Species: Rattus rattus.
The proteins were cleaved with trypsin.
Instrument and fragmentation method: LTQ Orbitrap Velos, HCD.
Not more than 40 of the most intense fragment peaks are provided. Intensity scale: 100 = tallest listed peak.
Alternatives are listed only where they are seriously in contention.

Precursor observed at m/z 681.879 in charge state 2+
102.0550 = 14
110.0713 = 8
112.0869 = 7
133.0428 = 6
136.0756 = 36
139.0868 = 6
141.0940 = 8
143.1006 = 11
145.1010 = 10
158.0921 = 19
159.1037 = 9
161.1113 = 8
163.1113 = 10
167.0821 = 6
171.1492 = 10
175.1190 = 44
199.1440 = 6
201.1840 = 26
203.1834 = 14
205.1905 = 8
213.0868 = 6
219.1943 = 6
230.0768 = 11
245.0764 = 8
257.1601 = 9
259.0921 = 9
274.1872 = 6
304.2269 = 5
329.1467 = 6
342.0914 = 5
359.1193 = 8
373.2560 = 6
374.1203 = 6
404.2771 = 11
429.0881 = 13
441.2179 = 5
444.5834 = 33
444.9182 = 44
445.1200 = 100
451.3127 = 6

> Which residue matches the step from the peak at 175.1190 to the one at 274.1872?
The interval measures 99.0682 and matches valine (V), residue mass 99.0684.

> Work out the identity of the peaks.
m/z 175.12: y1
m/z 274.19: y2
m/z 373.26: y3
m/z 404.28: b1
m/z 158.09: y1-NH3
m/z 257.16: y2-NH3
m/z 102.06: immonium E
m/z 112.09: immonium R-NH3

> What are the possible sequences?
[+304.2054]-VVNDEEVVR
Match confidence: very high